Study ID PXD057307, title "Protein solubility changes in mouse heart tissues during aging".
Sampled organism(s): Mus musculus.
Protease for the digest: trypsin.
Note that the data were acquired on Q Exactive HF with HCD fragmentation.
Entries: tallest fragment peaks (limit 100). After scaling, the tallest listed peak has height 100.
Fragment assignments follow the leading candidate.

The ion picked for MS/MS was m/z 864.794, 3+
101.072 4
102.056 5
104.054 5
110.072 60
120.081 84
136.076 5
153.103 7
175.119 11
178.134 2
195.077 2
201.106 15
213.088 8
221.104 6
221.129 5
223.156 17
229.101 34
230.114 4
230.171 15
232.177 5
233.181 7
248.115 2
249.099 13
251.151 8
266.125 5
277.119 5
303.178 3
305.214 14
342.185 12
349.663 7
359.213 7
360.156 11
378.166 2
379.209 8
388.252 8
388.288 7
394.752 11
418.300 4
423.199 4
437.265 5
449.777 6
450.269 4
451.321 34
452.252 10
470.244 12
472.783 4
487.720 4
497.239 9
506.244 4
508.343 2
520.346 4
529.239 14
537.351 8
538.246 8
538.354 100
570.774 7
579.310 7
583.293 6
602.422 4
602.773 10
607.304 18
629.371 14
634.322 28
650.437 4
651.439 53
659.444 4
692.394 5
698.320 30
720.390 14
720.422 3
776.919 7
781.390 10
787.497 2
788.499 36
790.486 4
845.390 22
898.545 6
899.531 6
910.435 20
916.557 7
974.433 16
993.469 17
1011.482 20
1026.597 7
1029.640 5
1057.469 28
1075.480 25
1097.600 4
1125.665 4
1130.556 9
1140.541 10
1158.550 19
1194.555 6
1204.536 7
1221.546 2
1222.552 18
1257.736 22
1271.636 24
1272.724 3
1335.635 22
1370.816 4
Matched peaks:
- 451.32: y1
- 538.35: y2
- 651.44: y3
- 788.50: y4
- 394.75: y4++
- 916.56: y5
- 1029.64: y6
- 1257.74: y8
- 629.37: y8++
- 1370.82: y9
- 452.25: b1
- 583.29: b2
- 698.32: b3
- 845.39: b4
- 974.43: b5
- 1075.48: b6
- 1222.55: b7
- 1335.64: b8
- 520.35: y2-H2O
- 898.55: y5-H2O
- 899.53: y5-NH3
- 449.78: y5-H2O++
- 450.27: y5-NH3++
- 634.32: b3-CH4SO
- 781.39: b4-CH4SO
- 910.44: b5-CH4SO
- 1011.48: b6-CH4SO
- 1057.47: b6-H2O
- 1158.55: b7-CH4SO
- 1204.54: b7-H2O
- 1271.64: b8-CH4SO
- 1194.56: a7
- 201.11: internal PM-CO
- 223.16: internal HI-CO
- 229.10: internal PM
- 251.15: internal HI
- 266.13: internal QH
- 277.12: internal FE
- 342.19: internal LPM
- 360.16: internal FET-H2O
- 378.17: internal FET
- 379.21: internal LQH
- 470.24: internal PMLQ
- 607.30: internal PMLQH
- 720.39: internal PMLQHI
- 101.07: Imm-Q
- 102.06: Imm-E
- 104.05: Imm-M
- 110.07: Imm-H
- 120.08: Imm-F
- 305.21: whole tag
Candidates, best first:
1. [+304.2071]-M[+15.9949]MDFETFLPMLQHISK[+304.2071] | fairly high, 95%
Matched intensity: 76%
Backbone bonds with an ion: 14 of 15
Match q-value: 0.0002
Taxon: Mus musculus